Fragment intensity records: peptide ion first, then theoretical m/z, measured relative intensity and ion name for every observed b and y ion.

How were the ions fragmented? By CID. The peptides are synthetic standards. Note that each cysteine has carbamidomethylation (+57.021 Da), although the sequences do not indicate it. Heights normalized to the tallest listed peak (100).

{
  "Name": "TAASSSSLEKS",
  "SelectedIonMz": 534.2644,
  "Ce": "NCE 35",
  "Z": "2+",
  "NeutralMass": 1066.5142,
  "peak_list": [[173.092, 19, "b2+"], [234.145, 9, "y2+"], [244.129, 13, "b3+"], [331.161, 6, "b4+"], [363.187, 6, "y3+"], [418.193, 3, "b5+"], [448.222, 9, "y9++"], [476.271, 4, "y4+"], [481.743, 42, "b10++"], [483.741, 2, "y10++"], [505.225, 3, "b6+"], [563.304, 9, "y5+"], [592.257, 1, "b7+"], [650.336, 17, "y6+"], [705.341, 4, "b8+"], [737.368, 26, "y7+"], [824.400, 45, "y8+"], [834.384, 30, "b9+"], [895.437, 100, "y9+"], [962.479, 3, "b10+"], [966.474, 2, "y10+"]]
}

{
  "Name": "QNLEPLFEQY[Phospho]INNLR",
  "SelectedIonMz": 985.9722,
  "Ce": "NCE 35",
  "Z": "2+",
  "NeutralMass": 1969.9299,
  "peak_list": [[356.193, 6, "b3+"], [402.246, 4, "y3+"], [485.235, 16, "b4+"], [500.734, 2, "y7++"], [516.289, 22, "y4+"], [565.255, 5, "y8++"], [582.288, 1, "b5+"], [629.373, 17, "y5+"], [638.790, 3, "y9++"], [695.372, 5, "b6+"], [743.858, 100, "y11++"], [808.379, 18, "y12++"], [842.441, 10, "b7+"], [864.921, 6, "y13++"], [872.403, 17, "y6+"], [921.943, 14, "y14++"], [971.483, 12, "b8+"], [1000.461, 8, "y7+"], [1099.542, 4, "b9+"], [1129.504, 14, "y8+"], [1276.572, 31, "y9+"], [1342.572, 2, "b10+"], [1389.656, 3, "y10+"], [1455.656, 3, "b11+"], [1486.709, 78, "y11+"], [1569.698, 1, "b12+"], [1615.752, 2, "y12+"], [1683.741, 1, "b13+"], [1728.836, 3, "y13+"], [1796.825, 2, "b14+"]]
}

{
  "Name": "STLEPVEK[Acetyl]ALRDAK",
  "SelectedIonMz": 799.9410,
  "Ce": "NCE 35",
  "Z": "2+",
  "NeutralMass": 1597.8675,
  "peak_list": [[302.171, 2, "b3+"], [333.177, 3, "y3+"], [431.214, 7, "b4+"], [486.777, 2, "y8++"], [489.278, 11, "y4+"], [584.838, 73, "y10++"], [602.362, 8, "y5+"], [627.335, 3, "b6+"], [633.856, 1, "b11++"], [649.359, 15, "y11++"], [673.399, 13, "y6+"], [691.370, 3, "b12++"], [705.901, 19, "y12++"], [726.888, 4, "b13++"], [756.377, 7, "b7+"], [843.505, 18, "y7+"], [926.483, 2, "b8+"], [972.547, 16, "y8+"], [997.520, 2, "b9+"], [1071.616, 5, "y9+"], [1110.604, 2, "b10+"], [1168.668, 100, "y10+"], [1266.705, 10, "b11+"], [1297.711, 8, "y11+"], [1381.732, 53, "b12+"], [1410.795, 2, "y12+"], [1452.769, 15, "b13+"]]
}

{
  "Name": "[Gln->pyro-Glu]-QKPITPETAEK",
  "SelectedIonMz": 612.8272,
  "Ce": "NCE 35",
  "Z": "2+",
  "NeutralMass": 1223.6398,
  "peak_list": [[240.134, 22, "b2+"], [337.187, 3, "b3+"], [448.240, 8, "y4+"], [450.271, 21, "b4+"], [493.264, 56, "y9++"], [551.319, 38, "b5+"], [577.283, 2, "y5+"], [674.336, 100, "y6+"], [775.383, 55, "y7+"], [777.414, 4, "b7+"], [878.462, 1, "b8+"], [888.467, 6, "y8+"], [949.499, 1, "b9+"], [985.520, 93, "y9+"], [1078.542, 5, "b10+"]]
}

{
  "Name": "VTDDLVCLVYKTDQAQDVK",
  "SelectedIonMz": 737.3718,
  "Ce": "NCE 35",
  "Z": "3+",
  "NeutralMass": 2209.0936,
  "peak_list": [[246.181, 3, "y2+"], [361.208, 2, "y3+"], [431.177, 3, "b4+"], [489.267, 2, "y4+"], [516.770, 5, "y9++"], [544.261, 6, "b5+"], [560.304, 3, "y5+"], [598.301, 11, "y10++"], [643.330, 6, "b6+"], [647.836, 3, "y11++"], [653.839, 1, "b11++"], [688.362, 5, "y6+"], [704.363, 9, "b12++"], [761.877, 1, "b13++"], [784.393, 26, "y13++"], [803.389, 4, "y7+"], [825.906, 3, "b14++"], [833.927, 40, "y14++"], [861.424, 2, "b15++"], [890.469, 11, "y15++"], [904.437, 5, "y8+"], [916.444, 3, "b8+"], [925.454, 2, "b16++"], [947.983, 14, "y16++"], [982.967, 5, "b17++"], [1005.496, 100, "y17++"], [1015.513, 3, "b9+"], [1032.532, 4, "y9+"], [1056.020, 28, "y18++"], [1178.576, 2, "b10+"]]
}

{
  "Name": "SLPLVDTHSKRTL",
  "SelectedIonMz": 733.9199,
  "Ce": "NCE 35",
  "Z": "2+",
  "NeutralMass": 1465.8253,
  "peak_list": [[389.251, 4, "y3+"], [411.260, 2, "b4+"], [510.329, 2, "b5+"], [517.346, 4, "y4+"], [528.793, 5, "y9++"], [585.336, 5, "y10++"], [604.378, 6, "y5+"], [617.849, 3, "b11++"], [625.356, 8, "b6+"], [633.862, 100, "y11++"], [668.373, 6, "b12++"], [690.404, 4, "y12++"], [741.437, 3, "y6+"], [842.484, 15, "y7+"], [863.462, 2, "b8+"], [957.511, 11, "y8+"], [1056.580, 4, "y9+"], [1078.589, 2, "b10+"], [1169.664, 2, "y10+"], [1266.716, 3, "y11+"]]
}

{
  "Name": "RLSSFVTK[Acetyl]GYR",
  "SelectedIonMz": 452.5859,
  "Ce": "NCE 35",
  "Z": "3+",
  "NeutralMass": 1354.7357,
  "peak_list": [[135.600, 1, "b2++"], [175.119, 8, "y1+"], [270.192, 2, "b2+"], [283.158, 15, "y4++"], [296.166, 5, "b5++"], [333.682, 66, "y5++"], [338.182, 19, "y2+"], [345.700, 48, "b6++"], [357.224, 4, "b3+"], [383.216, 26, "y6++"], [395.204, 100, "y3+"], [396.224, 53, "b7++"], [444.257, 45, "b4+"], [481.277, 80, "b8++"], [500.267, 6, "y8++"], [509.788, 38, "b9++"], [543.783, 18, "y9++"], [565.309, 31, "y4+"], [591.325, 77, "b5+"], [600.325, 2, "y10++"], [666.357, 73, "y5+"], [690.393, 36, "b6+"], [765.425, 5, "y6+"], [791.441, 7, "b7+"]]
}

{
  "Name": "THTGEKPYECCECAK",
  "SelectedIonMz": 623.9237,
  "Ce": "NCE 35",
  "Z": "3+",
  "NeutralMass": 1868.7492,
  "peak_list": [[239.114, 25, "b2+"], [340.162, 3, "b3+"], [378.181, 3, "y3+"], [414.146, 1, "y6++"], [522.243, 1, "b9++"], [526.226, 1, "b5+"], [602.259, 3, "b10++"], [608.725, 5, "y9++"], [654.321, 1, "b6+"], [667.254, 3, "y5+"], [672.773, 7, "y10++"], [765.805, 52, "y12++"], [816.329, 100, "y13++"], [827.284, 6, "y6+"], [862.329, 4, "b14++"], [956.327, 3, "y7+"], [1216.443, 6, "y9+"]]
}

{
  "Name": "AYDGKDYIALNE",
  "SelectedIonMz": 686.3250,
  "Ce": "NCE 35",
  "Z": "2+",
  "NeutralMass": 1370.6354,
  "peak_list": [[235.108, 6, "b2+"], [262.103, 51, "y2+"], [350.135, 5, "b3+"], [375.187, 19, "y3+"], [407.156, 1, "b4+"], [446.225, 41, "y4+"], [463.716, 2, "b8++"], [499.235, 10, "b9++"], [535.251, 6, "b5+"], [555.777, 18, "b10++"], [559.309, 10, "y5+"], [569.275, 4, "y10++"], [612.798, 26, "b11++"], [650.278, 7, "b6+"], [722.372, 4, "y6+"], [813.341, 16, "b7+"], [837.399, 3, "y7+"], [926.425, 100, "b8+"], [965.494, 2, "y8+"], [997.463, 60, "b9+"], [1022.515, 7, "y9+"], [1110.547, 96, "b10+"], [1137.542, 15, "y10+"], [1224.589, 5, "b11+"]]
}

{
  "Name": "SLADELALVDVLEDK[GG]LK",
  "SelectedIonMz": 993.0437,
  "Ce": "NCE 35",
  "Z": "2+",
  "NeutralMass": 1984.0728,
  "peak_list": [[387.187, 2, "b4+"], [502.335, 11, "y3+"], [516.230, 2, "b5+"], [586.830, 1, "y9++"], [617.362, 23, "y4+"], [629.314, 5, "b6+"], [700.351, 14, "b7+"], [746.404, 36, "y5+"], [813.435, 19, "b8+"], [857.467, 5, "y14++"], [859.488, 36, "y6+"], [892.986, 3, "y15++"], [912.504, 21, "b9+"], [949.528, 1, "y16++"], [958.557, 25, "y7+"], [1027.531, 11, "b10+"], [1073.584, 100, "y8+"], [1126.599, 9, "b11+"], [1172.652, 65, "y9+"], [1239.683, 5, "b12+"], [1285.736, 43, "y10+"], [1356.773, 36, "y11+"], [1368.726, 5, "b13+"], [1469.857, 8, "y12+"], [1483.753, 2, "b14+"], [1598.900, 2, "y13+"], [1725.891, 2, "b15+"], [1838.975, 4, "b16+"]]
}

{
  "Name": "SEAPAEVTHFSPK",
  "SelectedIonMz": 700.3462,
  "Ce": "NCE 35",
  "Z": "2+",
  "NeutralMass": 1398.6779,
  "peak_list": [[217.082, 4, "b2+"], [244.166, 3, "y2+"], [288.119, 3, "b3+"], [331.198, 5, "y3+"], [472.745, 2, "y8++"], [478.266, 5, "y4+"], [508.264, 2, "y9++"], [556.790, 100, "y10++"], [578.767, 1, "b11++"], [585.251, 2, "b6+"], [592.309, 68, "y11++"], [615.325, 6, "y5+"], [656.830, 2, "y12++"], [684.320, 3, "b7+"], [716.373, 14, "y6+"], [785.368, 1, "b8+"], [815.441, 12, "y7+"], [922.427, 3, "b9+"], [944.484, 9, "y8+"], [1015.521, 6, "y9+"], [1069.495, 5, "b10+"], [1112.573, 20, "y10+"], [1156.527, 7, "b11+"], [1183.611, 3, "y11+"]]
}

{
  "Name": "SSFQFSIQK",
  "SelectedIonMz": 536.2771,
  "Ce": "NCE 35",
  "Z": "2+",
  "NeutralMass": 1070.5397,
  "peak_list": [[175.071, 5, "b2+"], [275.171, 10, "y2+"], [322.140, 8, "b3+"], [375.711, 4, "y6++"], [388.255, 14, "y3+"], [449.245, 71, "y7++"], [450.198, 44, "b4+"], [475.287, 60, "y4+"], [492.761, 17, "y8++"], [597.267, 18, "b5+"], [622.356, 100, "y5+"], [684.299, 4, "b6+"], [750.414, 94, "y6+"], [797.383, 5, "b7+"], [897.483, 26, "y7+"], [925.441, 18, "b8+"], [984.515, 1, "y8+"]]
}